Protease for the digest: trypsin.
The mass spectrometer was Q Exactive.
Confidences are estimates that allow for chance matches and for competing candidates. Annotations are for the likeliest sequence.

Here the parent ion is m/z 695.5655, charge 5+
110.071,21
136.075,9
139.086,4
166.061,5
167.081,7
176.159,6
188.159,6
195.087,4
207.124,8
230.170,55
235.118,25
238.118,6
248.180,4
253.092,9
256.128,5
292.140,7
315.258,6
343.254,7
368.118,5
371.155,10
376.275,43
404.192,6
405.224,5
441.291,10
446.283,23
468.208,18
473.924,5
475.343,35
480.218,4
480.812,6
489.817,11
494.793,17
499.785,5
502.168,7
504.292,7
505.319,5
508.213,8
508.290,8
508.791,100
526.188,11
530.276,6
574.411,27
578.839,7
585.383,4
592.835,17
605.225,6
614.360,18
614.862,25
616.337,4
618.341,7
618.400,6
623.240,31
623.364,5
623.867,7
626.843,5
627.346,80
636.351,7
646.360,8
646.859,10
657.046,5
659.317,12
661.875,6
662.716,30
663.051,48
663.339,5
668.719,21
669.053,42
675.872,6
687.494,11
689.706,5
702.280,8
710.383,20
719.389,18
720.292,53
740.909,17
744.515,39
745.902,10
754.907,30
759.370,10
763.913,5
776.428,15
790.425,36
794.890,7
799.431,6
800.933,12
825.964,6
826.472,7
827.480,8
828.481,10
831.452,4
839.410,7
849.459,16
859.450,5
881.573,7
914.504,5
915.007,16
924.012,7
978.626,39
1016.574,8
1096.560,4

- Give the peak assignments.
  {"376.275": "y1 +K(+229.16)", "475.343": "y2 +V", "574.411": "y3 +V", "687.494": "y4 +L", "744.515": "y5 +G", "881.573": "y6 +H", "441.291": "y6++", "978.626": "y7 +P", "489.817": "y7++", "800.933": "y13++", "849.459": "y14++ +P", "530.276": "b3 +(+229.16)-GNE", "659.317": "b4 +E", "1016.574": "b5 +K(+229.16)", "508.791": "b5++", "592.835": "b7++ +PA", "839.410": "b12++", "499.785": "b5-H2O++", "627.346": "b8-H3PO4++", "675.872": "b9-H3PO4++", "719.389": "b10-H3PO4++", "759.370": "b10-H2O++", "754.907": "b11-H3PO4++", "794.890": "b11-H2O++", "790.425": "b12-H3PO4++", "195.087": "internal HG", "207.124": "internal PH-CO", "235.118": "internal PH", "238.118": "internal PSA-H2O", "253.092": "internal DH", "256.128": "internal PSA", "292.140": "internal PHG", "368.118": "internal DHD", "371.155": "internal PGTD", "405.224": "internal PHGL", "468.208": "internal PPGTD", "504.292": "internal PHGLV", "508.213": "internal PGTDH", "623.240": "internal PGTDHD", "110.071": "immonium H", "230.170": "whole tag"}

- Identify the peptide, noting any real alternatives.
  (+229.16)-GNEEK(+229.16)PAS(+79.97)PSAAVPPGTDHDPHGLVVK(+229.16)
Estimated confidence: 95%
Other contenders: none

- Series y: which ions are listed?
  y1, y2, y3, y4, y5, y6, y7, y13 and y14.

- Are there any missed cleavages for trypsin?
  No site was missed.

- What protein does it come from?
  Rho GTPase-activating protein 29 (ARHGAP29, Q52LW3), residues 1178 to 1204.